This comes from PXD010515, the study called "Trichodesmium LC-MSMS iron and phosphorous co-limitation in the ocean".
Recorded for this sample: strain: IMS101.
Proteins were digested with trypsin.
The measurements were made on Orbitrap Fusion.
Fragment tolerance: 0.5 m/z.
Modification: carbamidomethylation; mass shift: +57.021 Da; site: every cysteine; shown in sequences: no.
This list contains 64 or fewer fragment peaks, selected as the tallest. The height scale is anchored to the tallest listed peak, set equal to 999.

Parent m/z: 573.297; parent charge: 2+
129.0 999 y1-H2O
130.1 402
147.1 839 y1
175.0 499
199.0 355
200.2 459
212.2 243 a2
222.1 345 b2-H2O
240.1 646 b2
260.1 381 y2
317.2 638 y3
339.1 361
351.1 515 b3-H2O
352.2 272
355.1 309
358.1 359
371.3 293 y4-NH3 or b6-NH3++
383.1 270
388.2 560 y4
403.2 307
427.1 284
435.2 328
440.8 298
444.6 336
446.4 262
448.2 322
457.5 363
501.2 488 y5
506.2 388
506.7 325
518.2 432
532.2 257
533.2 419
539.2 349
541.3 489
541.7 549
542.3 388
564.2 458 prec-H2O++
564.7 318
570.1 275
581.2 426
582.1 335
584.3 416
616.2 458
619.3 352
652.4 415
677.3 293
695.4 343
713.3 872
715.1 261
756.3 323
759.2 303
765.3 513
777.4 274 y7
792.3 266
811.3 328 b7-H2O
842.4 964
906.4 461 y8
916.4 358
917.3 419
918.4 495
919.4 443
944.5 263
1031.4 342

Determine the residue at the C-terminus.
K, lysine.

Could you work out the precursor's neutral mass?
M = (m/z − 1.00728) × 2 = 1144.579 Da.

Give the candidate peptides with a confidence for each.
(-17.03)-QKEEM(+15.99)LAGIK, 99%

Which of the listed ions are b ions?
b2.

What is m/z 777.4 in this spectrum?
m/z 777.4, ion y7, the last 7 residues (EMLAGIK), charge 1+.